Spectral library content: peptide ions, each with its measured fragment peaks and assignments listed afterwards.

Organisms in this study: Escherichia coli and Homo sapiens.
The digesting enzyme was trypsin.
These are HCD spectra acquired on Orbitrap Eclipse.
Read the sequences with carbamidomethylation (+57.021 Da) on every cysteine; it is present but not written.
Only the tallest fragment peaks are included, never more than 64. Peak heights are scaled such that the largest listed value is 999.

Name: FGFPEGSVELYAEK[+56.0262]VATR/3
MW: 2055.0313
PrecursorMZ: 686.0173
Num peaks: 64
120.081 707 imm F
129.102 200
136.075 861 imm Y
140.107 553
147.112 118
157.133 110
175.119 374 y1
181.551 380
183.149 167
199.180 248
201.087 84 int. AE
201.123 108
205.097 105 b2
207.113 100 int. YA-CO
211.144 232
215.139 137 int. EL-CO
227.102 164 int. PE
227.175 182
235.107 91 int. YA
243.134 140 int. EL
256.129 85
276.167 392 y2
284.124 165 int. PEG
296.160 302 int. EK[+56.0262]-H2O
298.139 115
310.176 104
314.171 122 int. EK[+56.0262]
347.204 500 y3
353.182 134
385.209 113 int. AEK[+56.0262]
430.146 96
431.149 154
446.272 577 y4
452.214 88
468.209 162
524.284 149
539.246 154
544.234 155
599.268 181 int. PEGSVE
630.394 478 y5
662.327 104
697.435 500
712.352 133
759.436 760 y6
790.383 96
793.386 116 a8
810.519 209
821.381 94 b8
830.473 999 y7
852.943 108 y15(2+)
892.454 130
903.473 90
932.416 101 b9-H2O
946.461 102
950.425 271 b9
957.591 130
993.536 563 y8
1003.523 121
1044.618 144
1047.557 435
1063.512 226 b10
1106.619 155 y9
1145.666 284
1235.664 105 y10
Confidence in the match: highly likely, 90%